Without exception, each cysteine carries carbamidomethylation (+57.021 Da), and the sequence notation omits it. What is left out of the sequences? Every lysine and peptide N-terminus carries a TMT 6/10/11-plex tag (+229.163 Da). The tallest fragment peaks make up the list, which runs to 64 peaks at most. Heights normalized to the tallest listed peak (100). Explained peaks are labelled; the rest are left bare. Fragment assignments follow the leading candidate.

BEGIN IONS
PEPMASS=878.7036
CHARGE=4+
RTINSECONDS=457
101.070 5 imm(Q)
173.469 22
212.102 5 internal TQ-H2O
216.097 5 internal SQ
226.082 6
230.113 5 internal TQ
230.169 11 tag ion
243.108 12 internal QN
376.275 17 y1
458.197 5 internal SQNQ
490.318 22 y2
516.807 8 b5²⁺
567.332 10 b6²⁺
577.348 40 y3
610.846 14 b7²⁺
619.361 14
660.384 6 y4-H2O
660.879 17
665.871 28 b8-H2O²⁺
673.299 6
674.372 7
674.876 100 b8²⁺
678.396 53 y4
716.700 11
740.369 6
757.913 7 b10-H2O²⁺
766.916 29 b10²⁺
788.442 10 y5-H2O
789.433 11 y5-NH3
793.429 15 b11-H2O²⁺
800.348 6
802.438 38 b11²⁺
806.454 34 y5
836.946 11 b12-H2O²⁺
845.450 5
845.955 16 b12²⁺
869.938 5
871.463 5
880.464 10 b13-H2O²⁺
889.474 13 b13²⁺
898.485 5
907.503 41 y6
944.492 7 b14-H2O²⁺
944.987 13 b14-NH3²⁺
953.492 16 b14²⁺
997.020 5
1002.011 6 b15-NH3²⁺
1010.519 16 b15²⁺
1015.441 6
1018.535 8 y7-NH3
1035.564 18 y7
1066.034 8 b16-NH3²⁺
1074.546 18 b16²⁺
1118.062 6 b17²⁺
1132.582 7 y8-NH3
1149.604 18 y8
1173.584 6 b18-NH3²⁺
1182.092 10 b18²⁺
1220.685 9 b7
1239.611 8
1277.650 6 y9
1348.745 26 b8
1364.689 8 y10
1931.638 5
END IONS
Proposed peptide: KSETQTSQPSASSQNQSQNQTQTSNK - secure, 99%
Mods: only the fixed ones | Calculated mass: 3510.7755 Da | Backbone bonds with an ion: 20 of 25 | Source protein: Uncharacterized protein (CTHT_0013360, G0S1F0) | Organism: Chaetomium thermophilum | Order not fixed by the main ion series: K1-Q5, P9-S10

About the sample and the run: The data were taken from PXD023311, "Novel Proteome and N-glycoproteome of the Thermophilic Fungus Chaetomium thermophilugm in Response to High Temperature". Sample: Thermochaetoides thermophila. Conditions of this sample: strain: CGMCC 3.17990; material: mycelium; medium: CCM medium; time: 3 days growth; temperature: 30, 50 and 55 °C mixed in one TMT set; fraction: 4. enzyme=trypsin. MS2 spectra: HCD, acquired on Q Exactive Plus.